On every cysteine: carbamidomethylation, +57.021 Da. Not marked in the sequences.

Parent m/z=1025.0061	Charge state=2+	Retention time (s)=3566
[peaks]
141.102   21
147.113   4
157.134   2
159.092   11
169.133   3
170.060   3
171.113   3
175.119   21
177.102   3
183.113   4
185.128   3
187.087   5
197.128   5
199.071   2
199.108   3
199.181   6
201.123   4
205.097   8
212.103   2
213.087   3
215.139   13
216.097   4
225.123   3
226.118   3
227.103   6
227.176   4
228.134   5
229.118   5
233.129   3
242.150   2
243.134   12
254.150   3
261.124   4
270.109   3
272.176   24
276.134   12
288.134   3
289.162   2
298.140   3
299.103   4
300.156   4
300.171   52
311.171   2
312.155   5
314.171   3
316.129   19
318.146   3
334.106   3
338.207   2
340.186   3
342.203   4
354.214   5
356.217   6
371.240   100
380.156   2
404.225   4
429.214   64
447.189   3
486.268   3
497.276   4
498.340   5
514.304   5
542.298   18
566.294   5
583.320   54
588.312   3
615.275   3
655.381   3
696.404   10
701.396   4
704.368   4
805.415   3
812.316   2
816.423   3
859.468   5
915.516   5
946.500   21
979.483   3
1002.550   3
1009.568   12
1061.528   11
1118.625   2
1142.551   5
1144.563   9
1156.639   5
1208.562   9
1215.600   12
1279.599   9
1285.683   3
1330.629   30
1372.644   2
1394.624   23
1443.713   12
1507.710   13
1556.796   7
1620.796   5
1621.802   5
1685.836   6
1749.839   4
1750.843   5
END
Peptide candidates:
1. IWELIDAM[Oxidation]DSYIPDPVR (secure, 99%)
Modifications: oxidation on M8
Elemental formula: C93H141N21O29S
Monoisotopic mass: 2047.9925 Da
Precursor error: +2.5 ppm
Matched intensity: 77%
Bond coverage: 14 of 16
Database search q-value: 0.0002
Protein match: Elongation factor Tu (tuf, B5Y989)
Precursor neutral mass: 2047.998 Da
What each peak is: y3 = 371.24, b3 = 429.21, y5 = 583.32, b2 = 300.17, y12-CH4SO = 1330.63, a2 = 272.18, y12 = 1394.62, y1 = 175.12, y8 = 946.50, internal-WE = 316.13, b4 = 542.30, y13 = 1507.71, internal-EL-CO = 215.14, y13-CH4SO = 1443.71, internal-EL = 243.13, y11-CH4SO = 1215.60, immonium W = 159.09, y9 = 1061.53, y6 = 696.40, y11 = 1279.60, y10-CH4SO = 1144.56, y10 = 1208.56, y14-CH4SO = 1556.80, y15-CH4SO = 1685.84, internal-LI-CO = 199.18, internal-ELI = 356.22, y7 = 859.47, internal-PV = 197.13, internal-DPV = 312.16, a4 = 514.30, y14 isotope = 1621.80, y3-NH3 = 354.21, y5-NH3 = 566.29, internal-ID = 229.12, y15 isotope = 1750.84, y14 = 1620.80, internal-LI = 227.18, internal-IDA = 300.16, y15 = 1749.84, internal-ID-CO = 201.12, internal-LID = 342.20, internal-PD = 213.09, b5 = 655.38, internal-PV-CO = 169.13, y4 = 486.27, internal-EL-H2O = 225.12, internal-WE-CO = 288.13, internal-DAM[Oxidation] = 334.11, internal-IDAM[Oxidation] = 447.19, internal-ELI-H2O = 338.21

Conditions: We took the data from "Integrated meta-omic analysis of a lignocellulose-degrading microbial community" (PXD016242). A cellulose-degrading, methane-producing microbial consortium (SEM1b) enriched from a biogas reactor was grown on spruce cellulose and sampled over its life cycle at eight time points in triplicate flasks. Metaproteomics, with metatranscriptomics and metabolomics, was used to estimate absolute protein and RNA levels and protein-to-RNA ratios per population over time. Sample conditions: organism: SEM1b microbial consortium (Ruminiclostridium thermocellum, Coprothermobacter proteolyticus, Methanothermobacter thermautotrophicus and others); material: cells from culture; medium: spruce cellulose medium; time: 23 h. Peptides were generated by digestion with trypsin. Instrument: Q Exactive; fragmentation: HCD.